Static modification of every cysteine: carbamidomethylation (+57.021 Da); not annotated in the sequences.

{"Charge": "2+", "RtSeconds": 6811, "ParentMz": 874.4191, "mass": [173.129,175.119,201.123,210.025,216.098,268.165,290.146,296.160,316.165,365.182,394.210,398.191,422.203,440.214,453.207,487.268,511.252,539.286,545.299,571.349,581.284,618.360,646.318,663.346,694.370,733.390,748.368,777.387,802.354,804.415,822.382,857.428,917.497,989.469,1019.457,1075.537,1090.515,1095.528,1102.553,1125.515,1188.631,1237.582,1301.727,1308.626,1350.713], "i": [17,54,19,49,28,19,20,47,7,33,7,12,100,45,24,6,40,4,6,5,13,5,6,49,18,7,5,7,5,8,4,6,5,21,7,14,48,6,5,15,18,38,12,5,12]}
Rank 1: [Gln->pyro-Glu]-QLASGAFTDPNPLYDR
Confidence in the match: 0.99
Cleavages seen: 10 of 15 | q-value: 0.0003 | Precursor neutral mass: 1746.824 Da
Fragment matches: 422.203 b5-H2O, 175.119 y1, 663.346 y5, 1090.515 y9, 296.160 b3, 440.214 b5, 511.252 b6, 1237.582 y10, 365.182 b4-H2O, 216.098 int(ASG), 453.207 y3, 989.469 y8, 290.146 y2, 268.165 a3, 777.387 y6, 646.318 y5-NH3, 1308.626 y11

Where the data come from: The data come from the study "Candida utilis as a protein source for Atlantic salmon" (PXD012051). Species sampled: Salmo salar. Conditions of this sample: material: blood plasma. Proteolytic enzyme: trypsin. Instrument = Q Exactive.